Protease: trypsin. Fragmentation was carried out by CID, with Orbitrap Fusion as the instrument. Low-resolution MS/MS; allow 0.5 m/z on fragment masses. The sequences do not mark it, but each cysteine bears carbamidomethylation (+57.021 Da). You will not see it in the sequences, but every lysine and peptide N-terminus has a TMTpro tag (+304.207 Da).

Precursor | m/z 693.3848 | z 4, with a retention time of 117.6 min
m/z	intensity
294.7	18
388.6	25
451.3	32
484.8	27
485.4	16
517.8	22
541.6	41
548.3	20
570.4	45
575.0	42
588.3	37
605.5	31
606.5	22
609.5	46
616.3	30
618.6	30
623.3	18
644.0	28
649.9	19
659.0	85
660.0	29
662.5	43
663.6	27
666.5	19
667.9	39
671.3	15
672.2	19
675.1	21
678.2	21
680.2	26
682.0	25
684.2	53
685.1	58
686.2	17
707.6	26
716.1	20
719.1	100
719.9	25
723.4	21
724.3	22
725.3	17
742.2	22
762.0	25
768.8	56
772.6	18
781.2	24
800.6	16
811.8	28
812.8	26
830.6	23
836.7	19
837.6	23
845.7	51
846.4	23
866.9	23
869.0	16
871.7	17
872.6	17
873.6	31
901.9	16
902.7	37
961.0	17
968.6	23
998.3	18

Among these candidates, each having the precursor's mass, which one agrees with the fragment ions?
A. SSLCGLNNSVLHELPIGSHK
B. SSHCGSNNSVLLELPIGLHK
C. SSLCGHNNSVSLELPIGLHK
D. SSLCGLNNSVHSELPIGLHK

B

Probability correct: 99%
Fragment annotation: 451.3 y1 | 588.3 y2 | 871.7 y5 | 968.6 y6 | 662.5 y9^2 | 719.1 y10^2 | 768.8 y11^2 | 869.0 y13^2 | 616.3 b3 | 517.8 b7^2 | 575.0 b8^2 | 667.9 b10^2 | 724.3 b11^2 | 781.2 b12^2 | 845.7 b13^2 | 901.9 b14^2 | 570.4 y2-18 | 541.6 y7^2 or y12^3 | 998.3 y16^2 or b16-18^2